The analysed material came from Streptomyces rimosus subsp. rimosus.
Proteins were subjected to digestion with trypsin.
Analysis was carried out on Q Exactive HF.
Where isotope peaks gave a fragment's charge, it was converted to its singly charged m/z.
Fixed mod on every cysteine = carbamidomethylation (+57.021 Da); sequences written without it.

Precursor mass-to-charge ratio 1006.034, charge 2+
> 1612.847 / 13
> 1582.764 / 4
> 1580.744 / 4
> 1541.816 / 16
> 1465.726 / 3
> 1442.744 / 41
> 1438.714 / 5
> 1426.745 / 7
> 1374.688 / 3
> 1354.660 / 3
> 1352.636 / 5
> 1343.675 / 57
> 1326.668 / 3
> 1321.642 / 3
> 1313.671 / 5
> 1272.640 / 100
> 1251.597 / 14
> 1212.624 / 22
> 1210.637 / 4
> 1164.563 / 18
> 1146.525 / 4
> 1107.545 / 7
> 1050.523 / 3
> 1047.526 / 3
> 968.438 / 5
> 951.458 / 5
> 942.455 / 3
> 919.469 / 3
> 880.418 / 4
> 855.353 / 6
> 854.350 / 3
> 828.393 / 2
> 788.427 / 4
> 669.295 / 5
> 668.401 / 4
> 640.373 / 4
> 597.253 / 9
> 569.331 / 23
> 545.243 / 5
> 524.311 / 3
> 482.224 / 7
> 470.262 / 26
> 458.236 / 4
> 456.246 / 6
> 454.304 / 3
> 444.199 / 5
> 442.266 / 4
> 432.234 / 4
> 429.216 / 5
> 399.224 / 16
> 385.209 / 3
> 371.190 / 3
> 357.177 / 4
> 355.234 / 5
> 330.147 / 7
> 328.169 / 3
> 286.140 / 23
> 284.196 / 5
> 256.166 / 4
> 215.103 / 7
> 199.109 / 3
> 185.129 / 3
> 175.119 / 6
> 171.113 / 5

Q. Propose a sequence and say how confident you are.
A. DVALAVVAPQQMSGQLVER (very high, 99%)

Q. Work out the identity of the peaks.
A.
VA internal	171.113
y1	175.119
AL internal	185.129
b2	215.103
ALA internal	256.166
VAL internal	284.196
b3	286.140
VALA internal	355.234
b4	399.224
a5	442.266
b5	470.262
b6	569.331
b7	668.401
y7	788.427
y8	919.469
y9	1047.526
y11	1272.640
y12	1343.675
y13	1442.744
y14	1541.816
y15	1612.847